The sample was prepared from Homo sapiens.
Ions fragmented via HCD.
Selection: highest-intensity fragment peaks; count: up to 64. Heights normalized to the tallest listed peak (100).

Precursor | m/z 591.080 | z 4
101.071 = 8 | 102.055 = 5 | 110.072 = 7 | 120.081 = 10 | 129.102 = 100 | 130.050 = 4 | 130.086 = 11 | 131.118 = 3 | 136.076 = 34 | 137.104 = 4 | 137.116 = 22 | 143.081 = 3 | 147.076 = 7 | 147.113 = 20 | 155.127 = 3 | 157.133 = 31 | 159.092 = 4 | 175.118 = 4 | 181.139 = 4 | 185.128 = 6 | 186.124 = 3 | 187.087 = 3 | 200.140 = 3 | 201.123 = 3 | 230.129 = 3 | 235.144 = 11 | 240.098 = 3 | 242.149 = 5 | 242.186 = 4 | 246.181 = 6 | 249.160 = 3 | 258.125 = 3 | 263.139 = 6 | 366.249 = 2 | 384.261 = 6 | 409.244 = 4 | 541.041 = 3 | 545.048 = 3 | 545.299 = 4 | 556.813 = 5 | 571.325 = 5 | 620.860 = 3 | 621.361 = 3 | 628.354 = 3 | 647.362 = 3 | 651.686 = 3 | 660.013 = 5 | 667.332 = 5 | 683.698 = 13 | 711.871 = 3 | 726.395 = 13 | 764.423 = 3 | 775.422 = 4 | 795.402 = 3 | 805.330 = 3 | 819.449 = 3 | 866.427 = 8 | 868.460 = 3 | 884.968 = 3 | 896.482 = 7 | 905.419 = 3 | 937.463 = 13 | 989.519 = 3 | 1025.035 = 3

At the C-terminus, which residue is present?
Lysine [K].

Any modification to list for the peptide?
No, none to report.

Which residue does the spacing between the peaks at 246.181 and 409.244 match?
The gap comes to 163.063. The residue that fits is tyrosine (Y), residue mass 163.063.

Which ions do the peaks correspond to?
101.07 → immonium Q
102.06 → immonium E
129.10 → y1-18
130.09 → y1-17
136.08 → immonium Y
143.08 → int. AA
147.11 → y1
157.13 → a2
159.09 → immonium W
185.13 → b2
186.12 → int. GK
200.14 → int. KA
230.13 → int. AW-28
235.14 → int. YV-28
242.19 → int. LK
246.18 → y2
258.13 → int. AW
263.14 → int. YV
366.25 → b4-18
384.26 → b4
409.24 → y3
545.05 → y19^4
545.30 → y19^4 isotope
651.69 → b18^3
660.01 → y17^3
667.33 → y5
683.70 → y18^3
726.40 → y19^3
775.42 → y13^2
866.43 → y7
896.48 → y16^2
937.46 → y8
989.52 → y17^2
1025.04 → y18^2

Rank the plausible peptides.
ALKAWGGKKENLKAAQEEYVK, high